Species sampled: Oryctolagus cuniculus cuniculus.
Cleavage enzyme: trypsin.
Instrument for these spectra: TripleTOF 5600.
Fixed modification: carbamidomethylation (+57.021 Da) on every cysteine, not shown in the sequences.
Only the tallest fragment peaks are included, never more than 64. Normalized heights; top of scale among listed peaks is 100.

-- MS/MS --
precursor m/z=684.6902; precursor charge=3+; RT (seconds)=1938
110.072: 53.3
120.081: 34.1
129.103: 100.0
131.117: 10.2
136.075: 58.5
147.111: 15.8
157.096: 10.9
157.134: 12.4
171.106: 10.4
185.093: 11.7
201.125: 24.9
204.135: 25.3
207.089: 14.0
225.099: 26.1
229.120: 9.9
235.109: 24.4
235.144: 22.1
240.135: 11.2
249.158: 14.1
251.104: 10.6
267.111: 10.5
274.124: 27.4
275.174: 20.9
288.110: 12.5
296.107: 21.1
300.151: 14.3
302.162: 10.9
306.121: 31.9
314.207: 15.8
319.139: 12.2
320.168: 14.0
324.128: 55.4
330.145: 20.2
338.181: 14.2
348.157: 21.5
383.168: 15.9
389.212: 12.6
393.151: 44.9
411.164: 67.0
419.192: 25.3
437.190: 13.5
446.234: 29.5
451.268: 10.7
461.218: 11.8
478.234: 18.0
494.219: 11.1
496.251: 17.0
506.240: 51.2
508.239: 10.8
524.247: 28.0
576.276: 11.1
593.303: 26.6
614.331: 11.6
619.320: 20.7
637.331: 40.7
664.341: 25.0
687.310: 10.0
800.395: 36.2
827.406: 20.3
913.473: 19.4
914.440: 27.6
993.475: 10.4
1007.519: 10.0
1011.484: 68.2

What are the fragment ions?
imm H (110.072), imm F (120.081), y1-H2O (129.103), imm Y (136.075), y1 (147.111), internal PS-CO (157.096), internal PS (185.093), internal SI (201.125), y2 (204.135), internal HS-H2O (207.089), internal HS (225.099), internal YA (235.109), internal SY (251.104), internal EH (267.111), y3 (275.174), b3-H2O (306.121), internal SIL (314.207), internal FGN (319.139), b3 (324.128), internal PSY-H2O (330.145), internal HSI (338.181), internal PSY (348.157), a4 (383.168), y4 (389.212), b4-H2O (393.151), b4 (411.164), internal PSYA (419.192), y5 (446.234), internal HSIL (451.268), a5 (496.251), y10(2+) (506.240), b5 (524.247), y6-NH3 (576.276), y6 (593.303), b6-H2O (619.320), b6 (637.331), y7 (664.341), b7 (800.395), y8 (827.406), b8 (913.473), y9 (914.440), y10-H2O (993.475), y10 (1011.484)

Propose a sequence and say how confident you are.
{"GEHSILYLKPSYAFGNAGK": 0.99}

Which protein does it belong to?
Peptidyl-prolyl cis-trans isomerase FKBP4 (FKBP4, P27124), residues 214 to 232.

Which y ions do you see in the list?
y1, y2, y3, y4, y5, y6, y7, y8, y9 and y10.